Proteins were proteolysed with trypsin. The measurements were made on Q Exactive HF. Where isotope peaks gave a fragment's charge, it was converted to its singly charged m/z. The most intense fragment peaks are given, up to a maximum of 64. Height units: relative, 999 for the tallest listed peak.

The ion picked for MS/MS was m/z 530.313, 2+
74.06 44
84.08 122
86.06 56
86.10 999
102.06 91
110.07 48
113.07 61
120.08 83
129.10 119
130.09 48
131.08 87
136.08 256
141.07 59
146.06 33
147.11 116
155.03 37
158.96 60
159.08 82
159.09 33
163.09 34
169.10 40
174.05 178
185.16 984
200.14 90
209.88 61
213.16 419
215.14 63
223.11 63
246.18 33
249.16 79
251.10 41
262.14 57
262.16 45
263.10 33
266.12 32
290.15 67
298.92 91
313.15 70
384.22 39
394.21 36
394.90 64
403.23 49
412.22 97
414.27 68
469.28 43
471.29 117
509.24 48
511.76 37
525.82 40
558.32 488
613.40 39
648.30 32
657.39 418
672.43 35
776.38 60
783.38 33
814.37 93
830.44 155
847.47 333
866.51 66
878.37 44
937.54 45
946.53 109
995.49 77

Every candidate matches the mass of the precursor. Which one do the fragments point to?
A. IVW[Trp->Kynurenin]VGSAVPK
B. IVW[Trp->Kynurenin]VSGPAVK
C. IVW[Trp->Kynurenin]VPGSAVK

The answer is B. For the b and y ions, the match counts are 8 for A, 10 for B and 8 for C.

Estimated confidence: 90%
Peaks accounted for: 147.11 [y1]; 246.18 [y2]; 414.27 [y4]; 471.29 [y5]; 558.32 [y6]; 657.39 [y7]; 847.47 [y8]; 946.53 [y9]; 213.16 [b2]; 403.23 [b3]; 129.10 [y1-18]; 130.09 [y1-17]; 830.44 [y8-17]; 185.16 [a2]; 169.10 [internal PA]; 262.16 [internal VW[Trp->Kynurenin]-28]; 290.15 [internal VW[Trp->Kynurenin]]; 313.15 [internal SGPA]; 84.08 [immonium K-17]; 86.10 [immonium L/I]; 159.09 [immonium W]